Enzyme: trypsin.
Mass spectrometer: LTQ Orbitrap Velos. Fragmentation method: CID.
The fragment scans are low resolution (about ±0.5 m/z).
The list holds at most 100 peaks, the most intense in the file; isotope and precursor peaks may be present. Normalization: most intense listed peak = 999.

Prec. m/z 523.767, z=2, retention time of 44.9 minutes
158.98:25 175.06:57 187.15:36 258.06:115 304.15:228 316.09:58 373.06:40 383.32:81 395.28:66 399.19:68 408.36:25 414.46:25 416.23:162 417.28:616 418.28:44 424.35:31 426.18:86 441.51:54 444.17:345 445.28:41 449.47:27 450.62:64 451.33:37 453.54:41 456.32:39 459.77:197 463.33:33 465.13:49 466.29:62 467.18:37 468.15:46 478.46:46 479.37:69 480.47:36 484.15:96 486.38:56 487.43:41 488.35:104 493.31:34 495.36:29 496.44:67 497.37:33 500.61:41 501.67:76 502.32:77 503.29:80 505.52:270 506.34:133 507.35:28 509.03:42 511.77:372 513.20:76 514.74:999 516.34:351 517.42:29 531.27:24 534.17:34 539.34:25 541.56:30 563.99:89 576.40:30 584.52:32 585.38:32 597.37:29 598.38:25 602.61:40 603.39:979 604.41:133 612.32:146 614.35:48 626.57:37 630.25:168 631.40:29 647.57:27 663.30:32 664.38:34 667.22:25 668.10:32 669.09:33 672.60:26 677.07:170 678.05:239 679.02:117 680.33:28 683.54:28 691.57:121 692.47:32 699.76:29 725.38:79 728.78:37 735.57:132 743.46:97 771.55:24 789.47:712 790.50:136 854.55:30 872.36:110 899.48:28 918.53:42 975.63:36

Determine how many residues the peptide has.
The peptide has 9 residues.

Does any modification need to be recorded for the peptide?
Nope.

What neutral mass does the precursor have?
1045.519 Da, the result of (m/z minus 1.00728) times 2.

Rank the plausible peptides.
- AGEWSVLER (confidence 0.99)

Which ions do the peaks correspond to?
mz,ion
175.06,y1
258.06,b3
304.15,y2
416.23,a4
417.28,y3
418.28,y3 M+1
426.18,b4-H2O
444.17,b4
445.28,b4 M+1
459.77,y7++
488.35,y8++
513.20,b5-H2O
514.74,p-H2O++
516.34,y4
517.42,y4 M+1
531.27,b5
603.39,y5
604.41,y5 M+1
612.32,b6-H2O
630.25,b6
631.40,b6 M+1
725.38,b7-H2O
743.46,b7
789.47,y6
790.50,y6 M+1
872.36,b8
918.53,y7

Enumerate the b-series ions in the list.
b3, b4, b5, b6, b7 and b8.

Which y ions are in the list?
y1, y2, y3, y4, y5, y6, y7 and y8.